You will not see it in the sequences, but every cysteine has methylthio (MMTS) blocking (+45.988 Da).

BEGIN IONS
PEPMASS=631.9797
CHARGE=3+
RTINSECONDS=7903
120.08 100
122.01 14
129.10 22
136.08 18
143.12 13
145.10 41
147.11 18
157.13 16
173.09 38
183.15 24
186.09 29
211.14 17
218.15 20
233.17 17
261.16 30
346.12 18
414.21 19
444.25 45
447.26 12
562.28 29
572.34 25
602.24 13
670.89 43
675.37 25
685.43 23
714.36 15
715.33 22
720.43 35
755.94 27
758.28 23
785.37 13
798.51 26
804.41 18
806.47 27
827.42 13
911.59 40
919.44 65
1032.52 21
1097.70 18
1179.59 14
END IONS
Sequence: ANAPCVIFIDELDSVGGK [secure, 99%]
Modified residues: only the fixed ones
Error: +8.5 ppm
Matched intensity: 42%
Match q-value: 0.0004
Species: Rattus norvegicus
Matched peaks:
imm. F: 120.08
y9: 919.44
y3: 261.16
y6: 562.28
b2: 186.09
y7: 675.37
y1-18: 129.10
b7: 715.33
y10: 1032.52
y8: 804.41
y1: 147.11
int PCV: 346.12
y11: 1179.59
b6: 602.24
y5: 447.26

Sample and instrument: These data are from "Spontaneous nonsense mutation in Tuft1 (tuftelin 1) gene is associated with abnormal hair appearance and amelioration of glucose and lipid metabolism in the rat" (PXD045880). Sample organism: Rattus norvegicus. Recorded for this sample: strain: BXH6 recombinant inbred; material: liver; genotype: Tuft1 nonsense mutant. Proteins were cut into peptides with trypsin. Recorded with HCD fragmentation (instrument: Orbitrap Exploris 480).